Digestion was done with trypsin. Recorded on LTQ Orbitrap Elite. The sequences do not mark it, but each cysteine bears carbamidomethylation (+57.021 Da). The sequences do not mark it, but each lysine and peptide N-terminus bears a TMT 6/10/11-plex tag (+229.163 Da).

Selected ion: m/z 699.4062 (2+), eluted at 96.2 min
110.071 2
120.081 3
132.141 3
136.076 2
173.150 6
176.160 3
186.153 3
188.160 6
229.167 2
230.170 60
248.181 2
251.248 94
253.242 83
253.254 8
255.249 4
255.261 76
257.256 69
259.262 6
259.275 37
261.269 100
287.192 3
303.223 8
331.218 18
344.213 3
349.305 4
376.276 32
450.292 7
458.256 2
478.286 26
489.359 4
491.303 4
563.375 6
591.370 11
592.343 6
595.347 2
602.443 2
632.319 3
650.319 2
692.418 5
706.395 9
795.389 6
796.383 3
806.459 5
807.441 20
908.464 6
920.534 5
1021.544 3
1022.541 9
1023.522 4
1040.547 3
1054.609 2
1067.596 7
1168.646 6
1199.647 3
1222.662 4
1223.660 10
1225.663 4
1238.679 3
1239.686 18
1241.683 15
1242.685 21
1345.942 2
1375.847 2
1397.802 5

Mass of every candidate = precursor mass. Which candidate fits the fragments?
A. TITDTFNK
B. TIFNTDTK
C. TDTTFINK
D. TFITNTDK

Best fit: D
Matches (b and y ions) = 4 for A, 8 for B, 4 for C and 11 for D.

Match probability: 99%
Labelled peaks: imm. F (120.081), tag ion (230.170), a1 (303.223), b1 (331.218), y1 (376.276), a2 (450.292), b2 (478.286), y2 (491.303), a3 (563.375), b3 (591.370), b4 (692.418), y4 (706.395), b5 (806.459), y5 (807.441), b7 (1022.541), y7 (1067.596), parent (1397.802)